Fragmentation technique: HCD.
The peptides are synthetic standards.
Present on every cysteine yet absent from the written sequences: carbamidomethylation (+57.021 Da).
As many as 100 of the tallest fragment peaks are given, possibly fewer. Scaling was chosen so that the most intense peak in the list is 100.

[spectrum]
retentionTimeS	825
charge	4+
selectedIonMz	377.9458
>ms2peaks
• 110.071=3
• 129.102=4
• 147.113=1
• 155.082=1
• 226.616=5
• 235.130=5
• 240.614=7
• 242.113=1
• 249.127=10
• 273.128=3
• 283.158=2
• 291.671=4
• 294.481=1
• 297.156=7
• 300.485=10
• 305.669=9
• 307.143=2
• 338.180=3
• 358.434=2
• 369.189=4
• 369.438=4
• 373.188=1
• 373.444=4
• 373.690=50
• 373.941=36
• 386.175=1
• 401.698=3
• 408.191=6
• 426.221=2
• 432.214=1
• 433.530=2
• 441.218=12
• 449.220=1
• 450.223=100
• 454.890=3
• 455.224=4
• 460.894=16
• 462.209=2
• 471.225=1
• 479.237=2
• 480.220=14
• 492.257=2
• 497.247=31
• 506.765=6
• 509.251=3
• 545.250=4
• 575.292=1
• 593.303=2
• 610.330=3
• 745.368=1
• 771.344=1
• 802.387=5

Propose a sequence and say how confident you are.
KGSSHLPGSLHTCK (0.99)

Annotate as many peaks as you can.
110.07 → H immonium
129.10 → y1-H2O
147.11 → y1
155.08 → internal PG
240.61 → b5-NH3(2+)
242.11 → internal PGS
249.13 → b5(2+)
273.13 → y4(2+)
297.16 → b6-NH3(2+)
300.49 → y8(3+)
305.67 → b6(2+)
307.14 → y2
338.18 → y9(3+)
373.19 → y6(2+)
373.44 → precursor-H2O(4+)
373.69 → precursor-NH3(4+)
373.94 → precursor-NH3(4+) isotope
401.70 → y7(2+)
408.19 → y3
426.22 → b9(2+)
441.22 → y8-H2O(2+)
450.22 → y8(2+)
454.89 → b13(3+)
455.22 → b13(3+) isotope
460.89 → y13(3+)
479.24 → b5-H2O
480.22 → b5-NH3
492.26 → internal PGSLH
497.25 → b5
506.77 → y9(2+)
545.25 → y4
575.29 → y10(2+)
593.30 → b6-NH3
610.33 → b6
745.37 → y6
802.39 → y7